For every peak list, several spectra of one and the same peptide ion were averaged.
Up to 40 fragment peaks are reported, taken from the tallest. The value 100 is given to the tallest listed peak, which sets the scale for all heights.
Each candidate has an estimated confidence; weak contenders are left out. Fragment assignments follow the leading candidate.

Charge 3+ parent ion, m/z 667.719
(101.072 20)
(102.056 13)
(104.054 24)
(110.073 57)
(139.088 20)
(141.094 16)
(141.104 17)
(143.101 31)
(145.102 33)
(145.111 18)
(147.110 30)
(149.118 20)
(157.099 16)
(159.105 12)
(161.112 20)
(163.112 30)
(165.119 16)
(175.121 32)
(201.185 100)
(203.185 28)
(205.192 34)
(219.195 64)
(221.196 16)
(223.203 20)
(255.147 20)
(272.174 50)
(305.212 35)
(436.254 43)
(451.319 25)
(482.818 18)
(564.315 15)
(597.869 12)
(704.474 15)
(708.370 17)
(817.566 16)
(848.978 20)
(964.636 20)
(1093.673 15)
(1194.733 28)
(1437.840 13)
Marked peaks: immonium Q 101.072, immonium E 102.056, immonium M 104.054, y1 175.121, y2-NH3 255.147, y2 272.174, intact tag 305.212, b1 436.254, y5++ 482.818, b2 564.315, y7++ 597.869, y3 704.474, b4 708.370, y4 817.566, y5 964.636, y6 1093.673, y7 1194.733, y10 1437.840
Shortlist:
1. [iTRAQ8plex]-MQGSVTEFLK[iTRAQ8plex]PR (0.99)
Molecular formula: C75[13C]14H149N23[15N]2O24S | Theoretical neutral mass: 2000.1338 Da | Explained intensity: 39% | Bond coverage: 10 of 11

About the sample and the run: Sample: Escherichia coli. Frag. method: HCD.